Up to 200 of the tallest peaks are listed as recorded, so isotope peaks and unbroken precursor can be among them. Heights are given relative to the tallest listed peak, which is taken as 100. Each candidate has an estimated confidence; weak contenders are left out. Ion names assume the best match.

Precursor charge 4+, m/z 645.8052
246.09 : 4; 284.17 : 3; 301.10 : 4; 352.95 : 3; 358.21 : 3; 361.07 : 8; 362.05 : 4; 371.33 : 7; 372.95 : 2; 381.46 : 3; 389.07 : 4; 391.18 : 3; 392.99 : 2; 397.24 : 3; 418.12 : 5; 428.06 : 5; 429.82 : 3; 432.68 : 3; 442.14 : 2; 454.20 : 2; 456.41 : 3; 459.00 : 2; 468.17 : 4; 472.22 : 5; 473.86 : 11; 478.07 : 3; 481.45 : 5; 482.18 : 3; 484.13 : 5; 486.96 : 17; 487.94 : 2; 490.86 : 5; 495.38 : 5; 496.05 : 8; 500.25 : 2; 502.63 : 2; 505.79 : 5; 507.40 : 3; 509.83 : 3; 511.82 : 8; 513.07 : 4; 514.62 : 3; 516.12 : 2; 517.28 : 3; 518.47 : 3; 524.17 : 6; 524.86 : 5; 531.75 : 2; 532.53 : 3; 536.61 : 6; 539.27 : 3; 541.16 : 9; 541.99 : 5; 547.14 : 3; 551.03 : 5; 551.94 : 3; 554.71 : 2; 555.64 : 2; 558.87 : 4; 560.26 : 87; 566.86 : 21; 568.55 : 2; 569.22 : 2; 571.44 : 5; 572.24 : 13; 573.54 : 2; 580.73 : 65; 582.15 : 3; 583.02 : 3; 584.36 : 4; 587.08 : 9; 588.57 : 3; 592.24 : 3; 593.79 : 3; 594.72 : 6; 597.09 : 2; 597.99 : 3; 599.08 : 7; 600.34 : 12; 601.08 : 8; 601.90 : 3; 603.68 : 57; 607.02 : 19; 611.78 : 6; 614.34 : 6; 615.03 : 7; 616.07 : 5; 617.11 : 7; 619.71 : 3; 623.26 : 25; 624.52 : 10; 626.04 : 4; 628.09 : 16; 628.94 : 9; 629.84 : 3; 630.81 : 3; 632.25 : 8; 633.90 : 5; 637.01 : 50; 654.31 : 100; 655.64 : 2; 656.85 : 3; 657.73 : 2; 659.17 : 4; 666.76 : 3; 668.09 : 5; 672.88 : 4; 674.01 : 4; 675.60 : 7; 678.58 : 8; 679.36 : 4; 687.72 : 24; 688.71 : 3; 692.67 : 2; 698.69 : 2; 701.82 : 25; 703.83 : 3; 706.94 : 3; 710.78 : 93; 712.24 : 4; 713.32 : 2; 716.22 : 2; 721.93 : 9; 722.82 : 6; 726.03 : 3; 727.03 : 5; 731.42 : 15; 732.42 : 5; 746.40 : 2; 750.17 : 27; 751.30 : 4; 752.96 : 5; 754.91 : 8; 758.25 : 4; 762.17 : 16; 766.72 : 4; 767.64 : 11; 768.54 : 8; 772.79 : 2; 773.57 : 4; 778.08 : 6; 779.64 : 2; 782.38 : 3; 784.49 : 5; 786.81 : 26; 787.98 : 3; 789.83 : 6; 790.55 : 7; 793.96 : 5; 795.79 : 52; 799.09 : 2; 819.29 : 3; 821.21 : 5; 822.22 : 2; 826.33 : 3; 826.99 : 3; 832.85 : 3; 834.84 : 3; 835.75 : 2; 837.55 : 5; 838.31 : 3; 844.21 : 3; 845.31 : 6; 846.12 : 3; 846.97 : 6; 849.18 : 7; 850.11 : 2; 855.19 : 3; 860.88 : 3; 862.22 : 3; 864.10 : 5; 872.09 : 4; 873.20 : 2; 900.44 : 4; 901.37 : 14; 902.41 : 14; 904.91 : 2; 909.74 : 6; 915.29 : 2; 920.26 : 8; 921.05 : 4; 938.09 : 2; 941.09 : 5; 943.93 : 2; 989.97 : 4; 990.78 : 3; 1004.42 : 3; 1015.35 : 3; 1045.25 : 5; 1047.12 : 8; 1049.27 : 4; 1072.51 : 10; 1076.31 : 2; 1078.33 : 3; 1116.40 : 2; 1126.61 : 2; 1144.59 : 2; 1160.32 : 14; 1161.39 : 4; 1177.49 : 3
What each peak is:
560.26,y10^2+
603.68,y11^2+
710.78,y13^2+
767.64,y14^2+
795.79,y15^2+
607.02,y16^3+
301.10,b2
486.96,b4
762.17,b6
1160.32,b9
580.73,b9^2+
687.72,b11^2+
731.42,b12^2+
750.17,y6-NH3
701.82,y13-H2O^2+
786.81,y15-H2O^2+
587.08,a5
637.01,b10^2+ or y5-NH3
654.31,y5 or y12^2+
487.94,b4 M+1
751.30,y6-NH3 M+1
1161.39,b9 M+1
Assignment: YHGEQFC[+125.0477]GLLTSPTGPLAAC[+125.0477]HK - very strong, 99%
Theoretical neutral mass: 2579.1937 Da | Precursor mass error: -0.8 ppm | Intensity explained: 47% | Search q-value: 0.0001 | Protein: Mucin-2 (Fcgbp, E9Q9C6) | Organism: Mus musculus

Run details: Protease for the digest: trypsin. Instrument: Orbitrap Fusion Lumos, CID. Fragment tolerance: 0.5 m/z.